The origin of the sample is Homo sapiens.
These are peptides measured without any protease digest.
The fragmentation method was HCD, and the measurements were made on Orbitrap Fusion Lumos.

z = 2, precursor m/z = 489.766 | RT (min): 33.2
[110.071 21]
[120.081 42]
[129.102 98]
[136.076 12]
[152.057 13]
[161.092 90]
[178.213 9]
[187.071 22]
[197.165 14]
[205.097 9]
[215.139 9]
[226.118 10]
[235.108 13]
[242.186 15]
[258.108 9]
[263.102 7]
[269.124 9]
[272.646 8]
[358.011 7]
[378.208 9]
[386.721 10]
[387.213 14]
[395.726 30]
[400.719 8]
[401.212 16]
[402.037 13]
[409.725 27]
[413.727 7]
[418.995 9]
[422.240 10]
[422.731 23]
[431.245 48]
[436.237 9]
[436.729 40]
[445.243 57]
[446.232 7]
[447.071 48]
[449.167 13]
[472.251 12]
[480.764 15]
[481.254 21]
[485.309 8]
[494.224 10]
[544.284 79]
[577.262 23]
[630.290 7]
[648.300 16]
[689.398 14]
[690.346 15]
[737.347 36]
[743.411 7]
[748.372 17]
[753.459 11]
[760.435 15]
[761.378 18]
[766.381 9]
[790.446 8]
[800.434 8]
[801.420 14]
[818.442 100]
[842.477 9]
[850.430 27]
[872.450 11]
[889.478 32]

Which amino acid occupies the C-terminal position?
Alanine [A].

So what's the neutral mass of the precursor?
Taking the proton mass 1.00728 off the m/z and then multiplying by 2 gives 977.517 Da.

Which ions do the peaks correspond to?
* 161.092 = y2 +AA
* 494.224 = y5 +FGE
* 737.347 = y7 +KD
* 850.430 = y8 +I
* 242.186 = b2 +KI
* 485.309 = b4 +KD
* 689.398 = b6 +FG
* 818.442 = b7 +E
* 409.725 = b7^2+
* 889.478 = b8 +A
* 445.243 = b8^2+
* 800.434 = b7-H2O
* 801.420 = b7-NH3
* 400.719 = b7-H2O^2+
* 401.212 = b7-NH3^2+
* 872.450 = b8-NH3
* 436.237 = b8-H2O^2+
* 436.729 = b8-NH3^2+
* 790.446 = a7
* 480.764 = parent-H2O^2+
* 481.254 = parent-NH3^2+
* 187.071 = int. GE
* 205.097 = int. FG
* 235.108 = int. DF-CO
* 258.108 = int. GEA
* 263.102 = int. DF
* 449.167 = int. DFGE
* 120.081 = immonium F

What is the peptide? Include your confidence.
KIKDFGEAA [0.99]